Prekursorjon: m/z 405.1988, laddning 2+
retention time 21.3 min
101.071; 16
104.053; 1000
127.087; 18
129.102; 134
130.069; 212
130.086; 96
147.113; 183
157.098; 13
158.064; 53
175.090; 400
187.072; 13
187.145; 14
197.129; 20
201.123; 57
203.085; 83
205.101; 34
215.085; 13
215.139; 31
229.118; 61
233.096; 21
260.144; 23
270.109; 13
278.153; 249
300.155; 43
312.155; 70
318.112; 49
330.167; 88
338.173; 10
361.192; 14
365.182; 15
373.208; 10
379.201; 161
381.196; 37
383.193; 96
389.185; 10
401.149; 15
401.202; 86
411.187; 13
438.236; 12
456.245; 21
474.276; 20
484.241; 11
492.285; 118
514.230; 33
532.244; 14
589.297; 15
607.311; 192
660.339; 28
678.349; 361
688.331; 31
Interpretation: MADLTMK - very strong, 99%
PTMs: none
Calculated mass: 808.3823 Da
Error: +0.9 ppm
Matched intensity: 86%
Assignments: 104.053 immonium M, 129.102 y1-H2O, 130.086 y1-NH3, 147.113 y1, 175.090 a2, 187.072 internal-AD, 187.145 internal-LT-CO, 197.129 internal-LT-H2O, 201.123 internal-DL-CO, 203.085 b2, 205.101 internal-TM-CO, 215.085 internal-TM-H2O, 215.139 internal-LT, 229.118 internal-DL, 233.096 internal-TM, 260.144 y2-H2O, 278.153 y2, 300.155 internal-ADL, 312.155 internal-DLT-H2O, 318.112 b3, 330.167 internal-DLT, 361.192 y3-H2O, 379.201 y3, 401.202 internal-ADLT, 474.276 y4-H2O, 492.285 y4, 514.230 b5-H2O, 532.244 b5, 589.297 y5-H2O, 607.311 y5, 660.339 y6-H2O, 678.349 y6

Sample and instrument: Digested with trypsin. Acquisition: HCD on Q Exactive HF.